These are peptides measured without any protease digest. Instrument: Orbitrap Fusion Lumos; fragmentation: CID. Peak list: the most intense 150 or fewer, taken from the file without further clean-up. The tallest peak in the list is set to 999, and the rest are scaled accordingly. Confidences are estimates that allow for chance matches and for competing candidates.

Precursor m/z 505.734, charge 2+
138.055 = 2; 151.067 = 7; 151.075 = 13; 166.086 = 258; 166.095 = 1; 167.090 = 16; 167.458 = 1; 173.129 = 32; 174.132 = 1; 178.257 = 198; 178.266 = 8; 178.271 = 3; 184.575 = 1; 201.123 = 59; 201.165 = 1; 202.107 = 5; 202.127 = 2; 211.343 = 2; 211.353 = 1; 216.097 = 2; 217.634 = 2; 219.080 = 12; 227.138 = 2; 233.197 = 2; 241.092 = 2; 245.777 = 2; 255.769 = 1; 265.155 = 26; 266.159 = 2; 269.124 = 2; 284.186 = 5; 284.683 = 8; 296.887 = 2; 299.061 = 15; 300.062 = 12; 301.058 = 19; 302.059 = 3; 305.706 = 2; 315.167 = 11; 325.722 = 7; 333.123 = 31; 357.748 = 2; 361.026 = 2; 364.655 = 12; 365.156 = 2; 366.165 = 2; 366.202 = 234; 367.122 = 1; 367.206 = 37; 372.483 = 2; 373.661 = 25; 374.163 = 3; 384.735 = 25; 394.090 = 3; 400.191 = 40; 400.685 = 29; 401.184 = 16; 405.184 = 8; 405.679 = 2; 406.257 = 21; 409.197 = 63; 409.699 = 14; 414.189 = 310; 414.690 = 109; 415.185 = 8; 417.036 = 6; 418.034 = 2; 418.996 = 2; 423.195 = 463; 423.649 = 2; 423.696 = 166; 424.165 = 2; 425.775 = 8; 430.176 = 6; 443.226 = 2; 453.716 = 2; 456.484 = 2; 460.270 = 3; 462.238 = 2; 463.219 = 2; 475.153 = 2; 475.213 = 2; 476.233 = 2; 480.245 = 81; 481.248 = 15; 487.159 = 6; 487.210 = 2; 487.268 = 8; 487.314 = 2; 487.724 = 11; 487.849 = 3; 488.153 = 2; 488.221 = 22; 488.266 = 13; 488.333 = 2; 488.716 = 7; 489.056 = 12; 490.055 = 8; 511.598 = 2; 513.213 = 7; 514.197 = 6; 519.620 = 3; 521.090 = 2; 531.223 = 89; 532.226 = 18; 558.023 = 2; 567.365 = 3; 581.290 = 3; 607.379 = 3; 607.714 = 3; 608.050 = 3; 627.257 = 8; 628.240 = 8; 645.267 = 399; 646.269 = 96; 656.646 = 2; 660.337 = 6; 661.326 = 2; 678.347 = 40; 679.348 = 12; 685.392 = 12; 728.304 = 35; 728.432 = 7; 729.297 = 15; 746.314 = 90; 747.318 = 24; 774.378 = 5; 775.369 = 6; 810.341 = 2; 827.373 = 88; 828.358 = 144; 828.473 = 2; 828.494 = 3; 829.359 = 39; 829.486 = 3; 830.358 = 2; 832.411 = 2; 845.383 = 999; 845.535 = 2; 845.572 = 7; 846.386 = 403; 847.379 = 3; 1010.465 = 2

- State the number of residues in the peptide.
  Its length is 9 residues.

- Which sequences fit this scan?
  - AM[Oxidation]NPTNTVF - 99%

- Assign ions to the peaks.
  166.086 [y1] | 167.090 [y1 M+1] | 173.129 [TV-CO internal] | 174.132 [TV-CO internal M+1] | 201.123 [TV internal] | 202.127 [TV internal M+1] | 216.097 [TN internal] | 219.080 [b2] | 265.155 [y2] | 266.159 [y2 M+1] | 269.124 [b3-CH4SO] | 315.167 [NTV internal] | 333.123 [b3] | 366.202 [y3] | 367.206 [y3 M+1] | 430.176 [b4] | 462.238 [y4-H2O] | 463.219 [y4-NH3] | 480.245 [y4] | 481.248 [y4 M+1] | 513.213 [b5-H2O] | 514.197 [b5-NH3] | 531.223 [b5] | 532.226 [b5 M+1] | 581.290 [y5] | 627.257 [b6-H2O] | 628.240 [b6-NH3] | 645.267 [b6] | 646.269 [b6 M+1] | 660.337 [y6-H2O] | 678.347 [y6] | 679.348 [y6 M+1] | 728.304 [b7-H2O] | 746.314 [b7] | 747.318 [b7 M+1] | 774.378 [y7-H2O] | 775.369 [y7-NH3] | 827.373 [b8-H2O] | 828.358 [b8-NH3] | 829.359 [b8-NH3 M+1] | 830.358 [b8-NH3 M+2] | 845.383 [b8] | 846.386 [b8 M+1] | 1010.465 [parent]

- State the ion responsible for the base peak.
  m/z 845.383: b8, the first 8 residues (AMNPTNTV), charge 1+.

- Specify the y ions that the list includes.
  y1, y2, y3, y4, y5 and y6.

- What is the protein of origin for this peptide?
  Heat shock cognate 71 kDa protein (HSPA8, P11142), residues 60 to 68.

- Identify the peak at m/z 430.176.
  That's b4 at m/z 430.176, in other words the first 4 residues (AMNP), charge 1+.